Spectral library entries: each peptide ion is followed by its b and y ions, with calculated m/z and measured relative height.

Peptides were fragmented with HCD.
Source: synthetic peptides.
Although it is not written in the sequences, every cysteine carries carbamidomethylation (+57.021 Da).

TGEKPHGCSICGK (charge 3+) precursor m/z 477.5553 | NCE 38
147.11/999 "y1+"
159.08/797 "b2+"
204.13/262 "y2+"
364.16/624 "y3+"
459.70/590 "y8++"
508.23/386 "y9++"
572.27/326 "y10++"
781.33/717 "y7+"
918.39/332 "y8+"
1015.44/380 "y9+"

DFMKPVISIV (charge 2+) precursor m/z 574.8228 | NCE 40
118.09/485 "y1+"
231.17/350 "y2+"
263.10/999 "b2+"
394.14/364 "b3+"
459.74/17 "b8++"
522.24/95 "b4+"
619.29/119 "b5+"
627.41/22 "y6+"
718.36/426 "b6+"
755.50/28 "y7+"
831.44/163 "b7+"
918.48/180 "b8+"

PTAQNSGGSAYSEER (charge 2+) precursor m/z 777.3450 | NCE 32
175.12/186 "y1+"
199.11/451 "b2+"
270.14/317 "b3+"
304.16/320 "y2+"
398.20/391 "b4+"
512.25/156 "b5+"
520.24/338 "y4+"
642.78/114 "y12++"
683.30/224 "y5+"
754.34/226 "y6+"
841.37/211 "y7+"
898.39/341 "y8+"
955.41/945 "y9+"
1042.44/916 "y10+"
1156.49/999 "y11+"
1284.55/474 "y12+"
1355.58/614 "y13+"
1456.63/189 "y14+"

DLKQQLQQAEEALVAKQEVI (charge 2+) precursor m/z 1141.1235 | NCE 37
132.10/47 "y1+"
229.12/115 "b2+"
231.17/84 "y2+"
357.21/136 "b3+"
485.27/999 "b4+"
488.27/135 "y4+"
591.81/79 "b10++"
613.33/480 "b5+"
616.37/550 "y5+"
656.33/169 "b11++"
687.40/400 "y6+"
691.85/172 "b12++"
726.41/300 "b6+"
786.47/128 "y7+"
854.47/230 "b7+"
961.52/81 "b17++"
982.53/211 "b8+"
1026.04/66 "b18++"
1053.57/126 "b9+"
1382.69/62 "b12+"

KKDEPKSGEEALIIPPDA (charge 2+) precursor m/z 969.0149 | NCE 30
205.08/9 "y2+"
302.13/131 "y3+"
399.19/999 "y4+"
501.27/9 "b4+"
512.27/39 "y5+"
600.30/27 "b11++"
656.84/101 "b12++"
713.38/83 "b13++"
726.41/18 "b6+"
769.92/70 "b14++"
818.45/23 "b15++"
924.49/19 "b17++"
1128.55/12 "b10+"
1199.59/15 "b11+"
1312.67/19 "b12+"
1425.76/83 "b13+"
1538.84/348 "b14+"